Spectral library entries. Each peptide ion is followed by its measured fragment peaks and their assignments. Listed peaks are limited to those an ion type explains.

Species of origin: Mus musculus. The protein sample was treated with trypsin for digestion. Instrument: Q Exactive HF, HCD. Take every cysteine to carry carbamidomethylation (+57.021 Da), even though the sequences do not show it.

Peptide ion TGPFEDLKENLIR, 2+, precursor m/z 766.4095
228.1344=100.0[a3]  687.3746=78.6[y11++]  175.1191=60.0[y1]
102.0554=45.5[immonium E]  120.0810=40.1[immonium F]  1000.5811=38.3[y8]
715.8863=32.5[y12++]  1129.6245=32.0[y9]  772.4678=30.7[y6]
885.5510=27.7[y7]  644.3730=24.8[y5]
Confidence: 0.99

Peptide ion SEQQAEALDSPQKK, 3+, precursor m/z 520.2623
189.0873=100.0[a2]  217.0823=83.0[b2]  663.3425=66.7[y12-NH3++]
702.3784=56.7[y6]  587.3517=50.7[y5]  662.8479=40.4[y12-H2O++]
101.0715=37.4[immonium Q]  599.3130=34.0[y11-NH3++]  129.1025=31.8[y1-H2O]
500.3197=30.7[y4]  886.5006=27.6[y8]  543.7939=26.8[y10++]
815.4635=26.0[y7]  147.1131=24.0[y1]  598.8182=23.2[y11-H2O++]
443.7534=21.6[y8++]  201.0874=19.7[int AE]  354.2141=16.5[int PQK]
102.0554=14.9[immonium E]  1086.5807=14.9[y10]  257.1247=14.4[int QQ]
1015.5452=12.5[y9]  275.2081=11.9[y2]  272.1243=11.8[int AEA]
226.1190=11.2[int PQ]  499.2673=10.3[y9-H2O++]  294.1794=10.1[y5++]
Confidence: 0.99

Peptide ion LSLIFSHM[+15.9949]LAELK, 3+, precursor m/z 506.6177
120.0811=100.0[immonium F]  201.1235=51.1[b2]  173.1287=42.8[a2]
147.1129=31.9[y1]  260.1970=29.1[y2]  129.1024=26.7[y1-H2O]
199.1805=21.1[int LI-CO]  110.0716=19.6[immonium H]  546.2812=19.3[y9++]
1027.5570=15.4[y9-CH4SO]  602.8243=13.9[y10++]  1091.5562=13.0[y9]
130.0864=12.9[y1-NH3]  514.2825=12.8[y9-CH4SO++]  296.1971=12.0[b3-H2O]
944.4862=11.4[y8]  233.1649=10.4[int IF-CO]  472.7475=9.7[y8++]
227.1753=9.6[int LI]  429.2309=9.5[y7++]  314.2066=9.5[b3]
880.4886=9.4[y8-CH4SO]  702.8840=7.9[y12++]  570.8240=7.4[y10-CH4SO++]
857.4567=6.5[y7]  261.1600=6.4[int IF]  793.4565=5.7[y7-CH4SO]
183.1129=5.6[b2-H2O]  656.3974=5.4[y6-CH4SO]
Confidence: 0.95

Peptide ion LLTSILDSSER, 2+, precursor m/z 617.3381
1007.5016=100.0[y9]  199.1808=90.6[a2]  706.3374=82.4[y6]
227.1758=51.5[b2]  478.2264=46.1[y4]  906.4539=45.0[y8]
593.2534=44.5[y5]  819.4218=26.8[y7]  284.1610=19.0[int LTS-H2O]
397.2451=17.9[b4-H2O]  175.1194=17.5[y1]  201.1237=10.7[int SI]
328.2235=9.6[b3]  302.1714=8.2[int LTS]  215.1396=8.0[int LT]
173.1290=7.5[int SI-CO]  1120.5854=7.1[y10]  189.0873=7.0[int TS]
171.0767=6.4[int TS-H2O]  415.2557=6.4[b4]  510.3295=6.3[b5-H2O]
551.7916=6.0[y10-H2O++]  989.4899=5.8[y9-H2O]  391.1939=4.2[y3]
310.2130=4.1[b3-H2O]  161.0924=3.8[int TS-CO]  608.3349=3.8[precursor-H2O++]
495.2487=3.0[y9-H2O++]  187.1445=2.7[int LT-CO]  229.1185=2.6[int LD]
576.2274=2.3[y5-NH3]  888.4428=2.2[y8-H2O]  689.3096=2.1[y6-NH3]
387.2608=2.1[a4]  688.3250=2.0[y6-H2O]
Confidence: 0.99

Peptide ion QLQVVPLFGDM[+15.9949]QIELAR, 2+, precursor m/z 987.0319
1405.7155=100.0[y12]  1341.7175=85.7[y12-CH4SO]  353.1820=68.3[b3-NH3]
370.2087=51.5[b3]  469.2771=48.4[b4]  452.2491=30.4[b4-NH3]
451.2665=26.7[b4-H2O]  242.1500=24.6[b2]  228.1344=20.7[int QV]
327.2028=19.9[int QVV]  101.0714=19.8[a1]  424.2550=17.9[int QVVP]
352.1981=16.6[b3-H2O]  341.2186=15.6[int LQV]  550.3350=15.3[b5-H2O]
568.3455=14.5[b5]  1504.7850=13.5[y13]  214.1552=13.0[a2]
703.3610=11.9[y12++]  1440.7870=11.2[y13-CH4SO]  1048.5098=10.0[y9]
440.2867=9.6[int LQVV]  876.4610=9.5[y7]  812.4634=9.0[y7-CH4SO]
175.1192=8.9[y1]  224.1395=8.4[b2-H2O]  197.1285=8.2[int VP]
551.3173=7.9[b5-NH3]  441.2825=7.7[a4]  225.1234=7.2[b2-NH3]
120.0811=7.1[immonium F]  1195.5784=7.0[y10]  984.5122=6.8[y9-CH4SO]
540.3511=6.3[a5]  359.2403=5.7[y3]  200.1395=5.5[int QV-CO]
1603.8593=5.4[y14]  1131.5823=5.2[y10-CH4SO]  488.2826=5.1[y4]
243.1341=5.1[int IE]  211.1443=5.1[int PL]  215.1395=4.9[int IE-CO]
1539.8540=4.6[y14-CH4SO]
Confidence: 0.99